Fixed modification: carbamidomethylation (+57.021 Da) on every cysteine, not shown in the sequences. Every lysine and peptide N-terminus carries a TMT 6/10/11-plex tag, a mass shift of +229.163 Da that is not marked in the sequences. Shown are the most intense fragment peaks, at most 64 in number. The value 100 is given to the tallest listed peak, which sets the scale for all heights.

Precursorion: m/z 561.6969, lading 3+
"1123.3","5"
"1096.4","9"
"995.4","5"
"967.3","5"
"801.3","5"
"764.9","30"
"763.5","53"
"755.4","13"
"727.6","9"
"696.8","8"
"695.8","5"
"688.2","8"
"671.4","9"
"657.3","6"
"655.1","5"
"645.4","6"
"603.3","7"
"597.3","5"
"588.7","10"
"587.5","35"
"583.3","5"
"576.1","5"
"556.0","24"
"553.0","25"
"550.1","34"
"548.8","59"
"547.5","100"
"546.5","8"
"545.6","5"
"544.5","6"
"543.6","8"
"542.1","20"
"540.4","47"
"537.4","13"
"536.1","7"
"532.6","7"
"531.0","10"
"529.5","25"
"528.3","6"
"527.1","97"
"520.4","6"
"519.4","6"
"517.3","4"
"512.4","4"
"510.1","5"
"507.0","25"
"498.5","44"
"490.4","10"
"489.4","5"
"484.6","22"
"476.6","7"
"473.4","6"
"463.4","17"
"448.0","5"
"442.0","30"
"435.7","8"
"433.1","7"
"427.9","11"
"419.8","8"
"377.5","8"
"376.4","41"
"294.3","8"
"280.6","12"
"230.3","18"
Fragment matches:
- y8^2+, 548.8
- b3-H2O, 763.5
- b5^2+, 498.5
- y1, 376.4
- b1, 587.5
- b4^2+, 442.0
- p-H2O^3+, 556.0
- y2, 463.4
- y4-NH3, 671.4
- b1^2+, 294.3
- y1 M+1, 377.5
- b5-H2O^2+, 489.4
Proposed sequence: KPPTLQPSK
Reliability: confident, 98%
Modified residues: only the fixed ones; Elemental formula: C69[13C]12H138N15[15N]3O19; Calculated mass: 1682.0699 Da; Bonds covered: 5 of 8; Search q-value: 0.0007; Measured neutral mass: 1682.069 Da

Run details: Sample origin: Homo sapiens. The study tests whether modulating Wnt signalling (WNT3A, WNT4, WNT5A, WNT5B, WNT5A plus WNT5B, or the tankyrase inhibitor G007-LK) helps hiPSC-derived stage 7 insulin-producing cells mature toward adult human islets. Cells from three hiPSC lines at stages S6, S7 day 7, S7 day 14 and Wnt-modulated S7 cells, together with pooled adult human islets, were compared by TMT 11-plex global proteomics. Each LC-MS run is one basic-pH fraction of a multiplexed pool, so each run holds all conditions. Conditions of this sample: run type: fraction series; material: hiPSC-derived pancreatic endocrine cells and adult pancreatic islets (mixed in TMT pool); extract: basic pH reversed-phase peptide fraction. Digestion enzyme: trypsin. Instrument: Orbitrap Fusion (fragmentation by CID). MS2 resolution: low (0.5 m/z tolerance).